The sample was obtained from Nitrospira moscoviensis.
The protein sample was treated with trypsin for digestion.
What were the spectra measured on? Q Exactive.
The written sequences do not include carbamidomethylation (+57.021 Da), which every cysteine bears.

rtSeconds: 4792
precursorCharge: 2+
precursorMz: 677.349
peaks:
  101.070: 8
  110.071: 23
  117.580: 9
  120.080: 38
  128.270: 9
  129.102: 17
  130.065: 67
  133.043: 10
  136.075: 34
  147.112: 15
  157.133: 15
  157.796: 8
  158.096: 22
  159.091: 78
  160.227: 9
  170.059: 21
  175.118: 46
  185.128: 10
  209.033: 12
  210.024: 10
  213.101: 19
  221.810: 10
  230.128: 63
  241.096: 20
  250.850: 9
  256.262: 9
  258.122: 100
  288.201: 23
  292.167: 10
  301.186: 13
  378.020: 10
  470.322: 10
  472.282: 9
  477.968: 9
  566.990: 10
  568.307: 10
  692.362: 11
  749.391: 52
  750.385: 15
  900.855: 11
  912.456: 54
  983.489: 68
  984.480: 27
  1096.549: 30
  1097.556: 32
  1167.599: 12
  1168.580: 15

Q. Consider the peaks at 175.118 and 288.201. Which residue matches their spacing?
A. A gap of 113.083 fits leucine or isoleucine (L/I), residue mass 113.084.

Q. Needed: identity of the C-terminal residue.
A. The residue is arginine (R).

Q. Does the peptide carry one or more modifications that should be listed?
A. No reportable modification.

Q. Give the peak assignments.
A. 175.12 y1+, 288.20 y2+, 749.39 y6+, 912.46 y7+, 983.49 y8+, 1167.60 y10+, 258.12 b2+, 230.13 a2+, 157.13 internal AI-CO, 185.13 internal AI, 101.07 imm. Q, 120.08 imm. F, 136.08 imm. Y, 159.09 imm. W

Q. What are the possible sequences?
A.
  WAIAYGFQEIR [0.99]

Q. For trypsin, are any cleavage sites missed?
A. Count: 0.